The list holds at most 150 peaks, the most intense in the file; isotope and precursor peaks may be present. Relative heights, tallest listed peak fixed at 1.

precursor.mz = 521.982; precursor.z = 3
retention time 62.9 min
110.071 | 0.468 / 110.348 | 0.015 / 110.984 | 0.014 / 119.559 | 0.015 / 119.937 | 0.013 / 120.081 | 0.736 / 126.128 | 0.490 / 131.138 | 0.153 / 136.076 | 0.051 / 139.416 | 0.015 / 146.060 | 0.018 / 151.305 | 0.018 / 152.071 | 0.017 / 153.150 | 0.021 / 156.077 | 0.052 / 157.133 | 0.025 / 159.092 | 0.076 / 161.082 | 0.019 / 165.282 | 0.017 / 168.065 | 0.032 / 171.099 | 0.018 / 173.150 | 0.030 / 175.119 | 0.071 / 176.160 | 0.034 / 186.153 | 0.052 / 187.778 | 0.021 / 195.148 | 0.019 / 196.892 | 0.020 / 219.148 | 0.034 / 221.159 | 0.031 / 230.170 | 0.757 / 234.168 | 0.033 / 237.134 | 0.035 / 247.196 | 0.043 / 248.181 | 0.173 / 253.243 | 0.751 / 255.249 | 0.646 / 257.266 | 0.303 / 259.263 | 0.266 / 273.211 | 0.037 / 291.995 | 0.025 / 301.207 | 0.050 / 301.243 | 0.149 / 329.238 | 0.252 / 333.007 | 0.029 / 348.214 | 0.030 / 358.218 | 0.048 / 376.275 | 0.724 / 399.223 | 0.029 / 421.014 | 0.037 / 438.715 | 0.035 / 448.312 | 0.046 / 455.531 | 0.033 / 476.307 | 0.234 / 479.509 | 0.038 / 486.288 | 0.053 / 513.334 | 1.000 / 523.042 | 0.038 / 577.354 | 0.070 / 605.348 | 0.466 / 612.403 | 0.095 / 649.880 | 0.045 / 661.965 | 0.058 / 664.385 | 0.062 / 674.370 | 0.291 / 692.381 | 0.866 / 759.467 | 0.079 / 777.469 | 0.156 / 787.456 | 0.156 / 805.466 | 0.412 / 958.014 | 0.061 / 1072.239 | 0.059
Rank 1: (tmt)-VFESLFVHK(tmt)
Assignment confidence: 0.99
Modified residues: a TMT 6/10/11-plex tag on the N-terminus and a TMT 6/10/11-plex tag on K9
Elemental formula: C70[13C]8H120N14[15N]2O17
Monoisotopic mass: 1562.9226 Da
Intensity explained: 68%
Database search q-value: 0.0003
Observed mass: 1562.924 Da
Assigned peaks: 110.07 immonium H, 120.08 immonium F, 126.13 reporter, 131.14 reporter, 230.17 intact tag, 237.13 internal VH, 301.24 a1, 329.24 b1, 376.28 y1, 448.31 a2, 476.31 b2, 513.33 y2, 577.35 a3, 605.35 b3, 612.40 y3, 664.39 a4, 674.37 b4-H2O, 692.38 b4, 759.47 y4, 777.47 a5, 787.46 b5-H2O, 805.47 b5

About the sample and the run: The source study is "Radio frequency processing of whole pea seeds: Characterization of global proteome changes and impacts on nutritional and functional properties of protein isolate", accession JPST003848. The sample under study is from Lathyrus oleraceus subsp. oleraceus. The sample: material: seed protein isolate. The protease used was trypsin. MS used: Q Exactive.